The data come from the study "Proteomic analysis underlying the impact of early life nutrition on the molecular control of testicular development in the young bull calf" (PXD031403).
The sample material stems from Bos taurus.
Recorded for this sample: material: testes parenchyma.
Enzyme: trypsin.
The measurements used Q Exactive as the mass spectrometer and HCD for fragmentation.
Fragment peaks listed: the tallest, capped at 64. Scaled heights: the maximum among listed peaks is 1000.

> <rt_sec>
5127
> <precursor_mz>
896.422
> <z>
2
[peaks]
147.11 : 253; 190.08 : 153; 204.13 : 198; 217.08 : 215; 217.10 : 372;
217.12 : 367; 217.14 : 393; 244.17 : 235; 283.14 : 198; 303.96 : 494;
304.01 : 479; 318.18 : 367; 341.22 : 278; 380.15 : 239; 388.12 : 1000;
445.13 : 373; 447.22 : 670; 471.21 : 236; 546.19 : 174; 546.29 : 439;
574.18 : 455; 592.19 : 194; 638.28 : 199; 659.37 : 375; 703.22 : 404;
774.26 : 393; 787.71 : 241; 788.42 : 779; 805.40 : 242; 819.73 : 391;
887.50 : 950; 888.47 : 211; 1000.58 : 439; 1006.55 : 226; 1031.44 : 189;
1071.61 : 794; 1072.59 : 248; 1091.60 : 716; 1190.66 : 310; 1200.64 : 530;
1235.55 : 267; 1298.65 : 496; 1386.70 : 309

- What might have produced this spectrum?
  {"EEM[Oxidation]GEEAIVELVENGK": "secure, 99%"}

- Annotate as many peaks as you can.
  y1 at 147.11 | y2 at 204.13 | y3 at 318.18 | b3-H2O at 388.12 | b4-H2O at 445.13 | y4 at 447.22 | y5 at 546.29 | b5-H2O at 574.18 | b5 at 592.19 | y6 at 659.37 | b6-H2O at 703.22 | b7-H2O at 774.26 | y7 at 788.42 | y8 at 887.50 | y9 at 1000.58 | y10 at 1071.61 | y11 at 1200.64 | y13 at 1386.70